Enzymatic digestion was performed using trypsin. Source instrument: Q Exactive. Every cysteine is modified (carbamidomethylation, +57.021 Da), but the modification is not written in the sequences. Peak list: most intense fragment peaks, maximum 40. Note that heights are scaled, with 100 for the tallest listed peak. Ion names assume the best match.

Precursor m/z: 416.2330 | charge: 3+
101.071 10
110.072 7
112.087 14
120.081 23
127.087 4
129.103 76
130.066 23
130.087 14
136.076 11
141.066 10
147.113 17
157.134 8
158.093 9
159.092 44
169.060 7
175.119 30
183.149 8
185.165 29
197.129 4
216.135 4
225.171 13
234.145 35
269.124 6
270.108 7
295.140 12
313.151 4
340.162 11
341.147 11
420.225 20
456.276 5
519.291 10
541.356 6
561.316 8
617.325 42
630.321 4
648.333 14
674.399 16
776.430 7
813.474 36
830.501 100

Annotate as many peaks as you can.
147.113 is y1, 234.145 is y2, 420.225 is y3, 519.291 is y4, 648.333 is y5, 776.430 is y6, 129.103 is y1-H2O, 130.087 is y1-NH3, 216.135 is y2-H2O, 630.321 is y5-H2O, 169.060 is b2-NH3, 269.124 is b3-H2O, 270.108 is b3-NH3, 340.162 is b4-H2O, 341.147 is b4-NH3, 101.071 is a1, 158.093 is a2, 159.092 is Imm-W

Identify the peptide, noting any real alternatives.
QGTAIKEVWSK 0.99

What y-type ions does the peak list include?
y1, y2, y3, y4, y5 and y6.

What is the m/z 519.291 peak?
Ion y4 is the peak at m/z 519.291: the last 4 residues (VWSK), charge 1+.

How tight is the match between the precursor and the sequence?
Theoretical m/z 416.2312; mass error +4.4 ppm.